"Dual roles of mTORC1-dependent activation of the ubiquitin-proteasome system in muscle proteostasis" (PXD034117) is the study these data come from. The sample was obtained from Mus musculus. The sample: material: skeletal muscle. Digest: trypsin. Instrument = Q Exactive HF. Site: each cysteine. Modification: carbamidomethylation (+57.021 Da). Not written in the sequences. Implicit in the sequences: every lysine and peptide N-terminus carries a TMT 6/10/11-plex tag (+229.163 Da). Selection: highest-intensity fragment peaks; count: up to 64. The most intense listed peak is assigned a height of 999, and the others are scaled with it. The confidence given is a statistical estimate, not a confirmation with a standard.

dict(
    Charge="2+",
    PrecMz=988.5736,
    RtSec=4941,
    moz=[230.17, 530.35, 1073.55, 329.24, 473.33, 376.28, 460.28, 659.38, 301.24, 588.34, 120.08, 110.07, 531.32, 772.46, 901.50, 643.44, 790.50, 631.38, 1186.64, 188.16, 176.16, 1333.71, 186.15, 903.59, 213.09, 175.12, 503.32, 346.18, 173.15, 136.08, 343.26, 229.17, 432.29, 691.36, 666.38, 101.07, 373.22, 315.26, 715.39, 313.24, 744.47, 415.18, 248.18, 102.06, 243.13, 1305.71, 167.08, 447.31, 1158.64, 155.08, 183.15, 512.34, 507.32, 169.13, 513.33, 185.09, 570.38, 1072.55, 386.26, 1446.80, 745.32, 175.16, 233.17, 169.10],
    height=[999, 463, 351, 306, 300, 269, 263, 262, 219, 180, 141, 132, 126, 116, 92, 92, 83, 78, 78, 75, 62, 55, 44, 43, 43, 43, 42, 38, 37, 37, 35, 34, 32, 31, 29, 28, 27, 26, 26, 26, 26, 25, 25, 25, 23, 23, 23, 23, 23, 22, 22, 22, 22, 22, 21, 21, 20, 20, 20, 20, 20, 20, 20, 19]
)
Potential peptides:
1. VMAGALEGDLFIGPK (0.50)
2. VMAGALEGDIFIGPK (0.50)
Fragment annotation, assuming the first: 102.06 = immonium E, 120.08 = immonium F, 155.08 = int GP, 230.17 = whole tag, 243.13 = int LE, 301.24 = a1, 329.24 = b1, 376.28 = y1, 415.18 = int LEGD, 432.29 = a2, 460.28 = b2, 473.33 = y2, 503.32 = a3, 512.34 = y3-18, 513.33 = y3-17, 530.35 = y3, 531.32 = b3, 588.34 = b4, 631.38 = a5, 643.44 = y4, 659.38 = b5, 744.47 = a6, 772.46 = b6, 790.50 = y5, 901.50 = b7, 903.59 = y6, 1073.55 = b9, 1158.64 = a10, 1186.64 = b10, 1305.71 = a11, 1333.71 = b11, 1446.80 = b12